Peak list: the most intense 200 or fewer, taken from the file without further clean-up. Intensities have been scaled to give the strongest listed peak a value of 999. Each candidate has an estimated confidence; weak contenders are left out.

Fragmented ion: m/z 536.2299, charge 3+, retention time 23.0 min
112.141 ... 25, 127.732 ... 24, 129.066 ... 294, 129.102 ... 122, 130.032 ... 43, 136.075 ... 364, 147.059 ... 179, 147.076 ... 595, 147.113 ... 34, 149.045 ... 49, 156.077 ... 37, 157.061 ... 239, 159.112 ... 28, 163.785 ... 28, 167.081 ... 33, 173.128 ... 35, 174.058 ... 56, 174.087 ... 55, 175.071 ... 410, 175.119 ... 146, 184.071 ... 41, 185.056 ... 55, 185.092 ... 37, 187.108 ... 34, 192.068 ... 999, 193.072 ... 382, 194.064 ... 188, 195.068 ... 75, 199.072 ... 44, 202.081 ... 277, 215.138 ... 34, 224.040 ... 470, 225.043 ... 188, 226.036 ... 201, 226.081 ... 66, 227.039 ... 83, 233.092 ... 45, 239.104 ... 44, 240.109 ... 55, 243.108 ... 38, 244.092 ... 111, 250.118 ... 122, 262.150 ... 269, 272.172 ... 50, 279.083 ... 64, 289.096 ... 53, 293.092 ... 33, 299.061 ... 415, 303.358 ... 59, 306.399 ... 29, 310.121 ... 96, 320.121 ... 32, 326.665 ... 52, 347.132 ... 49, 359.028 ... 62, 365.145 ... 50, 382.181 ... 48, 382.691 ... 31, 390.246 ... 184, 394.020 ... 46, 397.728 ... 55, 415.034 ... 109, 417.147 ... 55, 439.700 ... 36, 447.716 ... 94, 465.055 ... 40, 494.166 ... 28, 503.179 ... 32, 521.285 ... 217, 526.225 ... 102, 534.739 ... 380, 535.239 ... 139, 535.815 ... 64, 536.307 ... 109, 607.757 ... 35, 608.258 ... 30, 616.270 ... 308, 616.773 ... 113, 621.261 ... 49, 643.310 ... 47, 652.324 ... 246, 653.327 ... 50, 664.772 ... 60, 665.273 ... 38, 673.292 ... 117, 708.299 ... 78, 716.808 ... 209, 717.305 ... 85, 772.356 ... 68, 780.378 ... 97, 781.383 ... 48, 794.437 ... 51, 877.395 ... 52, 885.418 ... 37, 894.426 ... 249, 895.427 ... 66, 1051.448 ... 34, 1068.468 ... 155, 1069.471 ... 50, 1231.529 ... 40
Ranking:
* SSSNYC(pam)NQMMKSR: 0.99
Formula: C62H103N21O23S3
Mass error: -1.2 ppm
Explained intensity: 47%
Bond coverage: 11 of 12
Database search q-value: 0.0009
From protein: Ribonuclease pancreatic (RNASE1, P61823)
Residues: 47-59
Observed mass: 1605.668 Da
Matched peaks:
  136.075 immonium Y
  147.076 a2
  157.061 b2-H2O
  174.087 int(SN-CO)
  175.071 b2
  175.119 y1
  184.071 int(SN-H2O)
  202.081 int(SN)
  243.108 int(NQ)
  244.092 b3-H2O
  262.150 y2
  289.096 int(C(pam)N)
  326.665 y5++
  347.132 int(SNY-H2O)
  365.145 int(SNY)
  382.181 y6-NH3++
  390.246 y3
  447.716 y7++
  521.285 y4
  526.225 y8-NH3++
  607.757 y9-NH3++
  608.258 y9-NH3++ isotope
  616.270 y9++
  616.773 y9++ isotope
  652.324 y5
  653.327 y5 isotope
  664.772 y10-NH3++
  665.273 y10-NH3++ isotope
  673.292 y10++
  708.299 y11-NH3++
  716.808 y11++
  717.305 y11++ isotope
  780.378 y6
  781.383 y6 isotope
  877.395 y7-NH3
  894.426 y7
  895.427 y7 isotope
  1051.448 y8-NH3
  1068.468 y8
  1069.471 y8 isotope
  1231.529 y9

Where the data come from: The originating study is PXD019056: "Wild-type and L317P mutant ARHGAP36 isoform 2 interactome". Sample species: Mus musculus. The sample: strain: NIH-3T3; material: fibroblast cells; treatment: retroviral transduction of ARHGAP36-LAP; time: 24 hours after transduction; medium: DMEM with 10% calf serum; extract: LAP tandem affinity purification (anti-GFP and S-protein beads), on-bead digest. Digestion protease: trypsin.